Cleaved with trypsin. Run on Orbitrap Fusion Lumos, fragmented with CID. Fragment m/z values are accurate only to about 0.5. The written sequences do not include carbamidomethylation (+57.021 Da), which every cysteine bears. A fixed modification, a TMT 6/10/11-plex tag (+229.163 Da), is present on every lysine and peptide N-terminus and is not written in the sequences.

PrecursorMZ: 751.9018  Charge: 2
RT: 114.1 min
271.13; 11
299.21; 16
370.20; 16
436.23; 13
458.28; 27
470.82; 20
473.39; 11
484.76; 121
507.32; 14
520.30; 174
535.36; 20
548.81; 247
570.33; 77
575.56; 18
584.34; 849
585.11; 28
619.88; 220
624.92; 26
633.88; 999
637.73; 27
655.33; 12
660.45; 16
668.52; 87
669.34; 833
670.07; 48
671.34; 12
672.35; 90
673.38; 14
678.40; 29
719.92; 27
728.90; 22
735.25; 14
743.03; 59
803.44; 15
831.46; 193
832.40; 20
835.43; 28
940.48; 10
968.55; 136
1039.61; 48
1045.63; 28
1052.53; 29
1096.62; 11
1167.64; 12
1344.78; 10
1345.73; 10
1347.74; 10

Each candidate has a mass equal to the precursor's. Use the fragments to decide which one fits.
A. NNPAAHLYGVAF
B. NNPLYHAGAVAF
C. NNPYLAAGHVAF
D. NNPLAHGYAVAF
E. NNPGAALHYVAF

B fits best. Counting the matched b and y ions gives 6 for A, 17 for B, 9 for C, 11 for D and 6 for E.

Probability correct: 99%
Fragment matches: [(458.28, "b2"), (484.76, "b6 2+"), (520.30, "b7 2+"), (535.36, "y6"), (548.81, "b8 2+"), (584.34, "b9 2+"), (633.88, "b10 2+"), (668.52, "b4"), (669.34, "b11 2+"), (672.35, "y7"), (673.38, "y7 iso1"), (743.03, "precursor-H2O 2+"), (831.46, "b5"), (832.40, "b5 iso1"), (835.43, "y8"), (968.55, "b6"), (1039.61, "b7"), (1045.63, "y10"), (1096.62, "b8"), (1167.64, "b9")]